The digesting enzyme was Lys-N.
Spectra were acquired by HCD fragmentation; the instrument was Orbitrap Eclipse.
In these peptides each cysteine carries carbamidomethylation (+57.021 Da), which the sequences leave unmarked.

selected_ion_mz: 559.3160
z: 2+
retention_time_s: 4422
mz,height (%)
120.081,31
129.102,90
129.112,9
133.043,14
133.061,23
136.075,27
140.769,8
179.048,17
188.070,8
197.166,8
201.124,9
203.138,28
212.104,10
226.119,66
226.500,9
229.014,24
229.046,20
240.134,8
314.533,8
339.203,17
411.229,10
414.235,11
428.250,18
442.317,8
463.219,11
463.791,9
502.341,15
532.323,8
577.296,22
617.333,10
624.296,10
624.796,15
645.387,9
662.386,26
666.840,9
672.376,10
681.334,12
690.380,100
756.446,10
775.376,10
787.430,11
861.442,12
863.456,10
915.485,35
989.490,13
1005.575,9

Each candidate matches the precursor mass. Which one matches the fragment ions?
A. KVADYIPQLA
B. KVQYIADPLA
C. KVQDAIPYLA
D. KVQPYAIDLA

(A)
How many b and y ions does each candidate match? 7 for A, 2 for B, 2 for C and 2 for D.

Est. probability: 0.99
Fragment annotation: 690.380: b6 | 915.485: b8 | 203.138: y2 | 136.075: Y immonium | 662.386: a6 | 577.296: b5 | 428.250: y4 | 339.203: internal IPQ | 787.430: b7 | 414.235: b4 | 463.219: internal ADYI | 672.376: b6-H2O | 411.229: y4-NH3